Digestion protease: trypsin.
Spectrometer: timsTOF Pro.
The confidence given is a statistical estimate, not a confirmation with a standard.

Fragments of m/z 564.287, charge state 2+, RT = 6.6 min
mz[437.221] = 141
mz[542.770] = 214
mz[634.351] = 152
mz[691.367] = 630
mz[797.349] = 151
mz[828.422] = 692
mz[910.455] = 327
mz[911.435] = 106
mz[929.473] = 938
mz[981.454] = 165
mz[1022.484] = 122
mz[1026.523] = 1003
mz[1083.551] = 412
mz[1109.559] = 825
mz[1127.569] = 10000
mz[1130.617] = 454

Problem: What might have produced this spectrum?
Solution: TPTHGSSELAK
P(correct): 99%

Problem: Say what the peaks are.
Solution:
mz,ion
634.351,y(6)
691.367,y(7)
828.422,y(8)
929.473,y(9)
1026.523,y(10)
437.221,b(4)
797.349,b(8)
981.454,b(10)
1127.569,parent

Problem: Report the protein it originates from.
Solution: Arylacetamide deacetylase (AADAC, Q0P5B7), residues 299 to 309.